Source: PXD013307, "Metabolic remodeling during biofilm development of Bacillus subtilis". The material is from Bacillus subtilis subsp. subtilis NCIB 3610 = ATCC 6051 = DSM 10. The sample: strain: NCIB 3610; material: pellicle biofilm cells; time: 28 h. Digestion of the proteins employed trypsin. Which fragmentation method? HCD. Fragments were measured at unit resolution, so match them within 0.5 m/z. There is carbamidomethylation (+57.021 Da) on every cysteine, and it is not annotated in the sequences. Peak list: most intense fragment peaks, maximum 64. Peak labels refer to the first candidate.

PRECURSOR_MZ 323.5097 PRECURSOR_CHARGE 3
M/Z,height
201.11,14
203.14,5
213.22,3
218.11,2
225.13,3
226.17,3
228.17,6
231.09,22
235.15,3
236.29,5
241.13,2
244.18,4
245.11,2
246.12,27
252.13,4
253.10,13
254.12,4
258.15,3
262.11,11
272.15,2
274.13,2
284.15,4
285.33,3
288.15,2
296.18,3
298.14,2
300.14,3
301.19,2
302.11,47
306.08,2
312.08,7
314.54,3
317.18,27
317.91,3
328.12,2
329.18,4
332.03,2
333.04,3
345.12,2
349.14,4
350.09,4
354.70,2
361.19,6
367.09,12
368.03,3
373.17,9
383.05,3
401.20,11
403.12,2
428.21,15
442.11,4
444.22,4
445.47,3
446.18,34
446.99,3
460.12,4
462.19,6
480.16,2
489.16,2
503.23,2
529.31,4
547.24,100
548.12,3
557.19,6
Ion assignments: b2 (253.10); y2 (262.11); y5++ (302.11); y3 (361.19); b3 (367.09); b3 isotope (368.03); b4 (480.16)
Peptide call: DHNIKVDK
Confidence in the match: high
Molecular formula: C41H69N13O14; Calculated monoisotopic mass: 967.5087 Da; Matched intensity: 18%; Backbone bonds with an ion: 5 of 7; Protein match: Large ribosomal subunit protein bL9 (rplI, P37437); Location: 105-112; Species: Bacillus subtilis; Observed mass: 967.507 Da